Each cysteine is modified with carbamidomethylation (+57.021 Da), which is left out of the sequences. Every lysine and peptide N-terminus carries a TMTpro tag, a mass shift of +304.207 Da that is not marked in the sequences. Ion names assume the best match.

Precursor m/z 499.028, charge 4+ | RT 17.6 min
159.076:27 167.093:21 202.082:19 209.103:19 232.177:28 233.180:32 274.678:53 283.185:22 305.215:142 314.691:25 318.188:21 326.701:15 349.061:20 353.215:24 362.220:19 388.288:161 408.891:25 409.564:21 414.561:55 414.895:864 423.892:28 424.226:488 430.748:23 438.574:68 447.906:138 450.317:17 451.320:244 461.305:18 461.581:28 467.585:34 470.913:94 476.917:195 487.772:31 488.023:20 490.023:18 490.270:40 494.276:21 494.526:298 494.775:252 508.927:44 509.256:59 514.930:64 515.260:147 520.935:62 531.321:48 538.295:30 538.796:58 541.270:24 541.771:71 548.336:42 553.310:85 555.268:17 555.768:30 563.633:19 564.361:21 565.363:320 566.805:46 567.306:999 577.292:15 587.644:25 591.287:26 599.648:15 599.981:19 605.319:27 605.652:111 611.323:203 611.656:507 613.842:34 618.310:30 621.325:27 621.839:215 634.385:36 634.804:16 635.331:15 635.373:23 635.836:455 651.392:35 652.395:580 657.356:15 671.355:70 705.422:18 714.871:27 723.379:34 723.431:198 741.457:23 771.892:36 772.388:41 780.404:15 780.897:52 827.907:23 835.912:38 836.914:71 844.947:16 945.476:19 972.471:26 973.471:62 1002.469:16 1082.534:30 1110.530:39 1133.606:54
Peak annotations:
ion	m/z
internal-TG	159.076
internal-SN	202.082
internal-HA	209.103
b(2)++	274.678
y(2)++	283.185
cleaved tag	305.215
b(3)-NH3++	314.691
y(3)-NH3++	318.188
y(3)++	326.701
y(4)-H2O++	353.215
y(4)++	362.220
b(9)+++	424.226
y(5)++	430.748
b(10)+++	447.906
y(1)	451.320
b(11)+++	476.917
y(7)++	487.772
prec-H2O++++	494.526
prec-NH3++++	494.775
b(12)+++	514.930
b(2)-NH3	531.321
y(8)++	538.295
b(7)++	538.796
y(2)-NH3	548.336
y(2)	565.363
b(8)++	567.306
y(9)++	618.310
y(3)-H2O	634.385
y(3)-NH3	635.373
b(9)++	635.836
y(3)	652.395
b(10)++	671.355
y(4)-H2O	705.422
b(11)++	714.871
y(11)++	723.379
y(4)	723.431
b(4)-NH3	741.457
b(12)++	771.892
b(12)++ isotope	772.388
b(8)	1133.606
Proposed peptide: SRPLCTGGHASNK
Confidence: 99%
Other possibilities: none
Modified residues: only the fixed ones
Calculated mass: 1992.0820 Da
Explained intensity: 57%
Backbone bonds with an ion: 10 of 12
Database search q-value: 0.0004
Protein match: Ryanodine receptor 2 (Ryr2, E9Q401)
Position in protein: 2986-2998
Protein's organism: Mus musculus
Measured neutral mass: 1992.083 Da
Cleavage: one end was not made by the enzyme
Order taken from the database: S1-R2, P3-L4

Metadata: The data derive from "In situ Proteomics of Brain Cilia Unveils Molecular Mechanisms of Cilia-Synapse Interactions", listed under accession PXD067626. Species of origin: Mus musculus. Sample conditions: extract: streptavidin-enriched biotinylated proteins; fraction: fraction 10. The digestion used trypsin. The data were collected using HCD fragmentation.